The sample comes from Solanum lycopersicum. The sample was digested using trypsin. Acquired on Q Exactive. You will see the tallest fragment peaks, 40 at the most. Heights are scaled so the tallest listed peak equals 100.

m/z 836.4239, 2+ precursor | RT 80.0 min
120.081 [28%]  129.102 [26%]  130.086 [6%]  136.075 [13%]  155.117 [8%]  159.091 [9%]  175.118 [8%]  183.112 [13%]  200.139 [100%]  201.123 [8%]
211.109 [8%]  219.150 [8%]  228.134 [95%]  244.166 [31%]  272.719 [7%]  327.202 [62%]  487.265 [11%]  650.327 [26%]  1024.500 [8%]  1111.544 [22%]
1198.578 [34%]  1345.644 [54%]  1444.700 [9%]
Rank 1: NLVFSSSSTVYGWPK
Estimated confidence: 99%
Molecular formula: C78H114N18O23
Calculated monoisotopic mass: 1670.8304 Da
Mass error: +1.7 ppm
Explained intensity: 95%
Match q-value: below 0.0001
From protein: UDP-glucose 4-epimerase (A0A3Q7JAT5)
Protein positions: 123-137
Species: Solanum lycopersicum
Precursor neutral mass: 1670.833 Da
Stretches of unproven order: N1-L2, S7-V10, G12-W13, P14-K15
Assigned peaks: a2 at 200.14; b2 at 228.13; b3 at 327.20; y12 at 1345.64; y11 at 1198.58; y2 at 244.17; imm F at 120.08; y1-H2O at 129.10; y5 at 650.33; y10 at 1111.54; imm Y at 136.08; int TV-H2O at 183.11; y4 at 487.27; y13 at 1444.70; imm W at 159.09; y9 at 1024.50; int TV at 201.12; b2-NH3 at 211.11; y1-NH3 at 130.09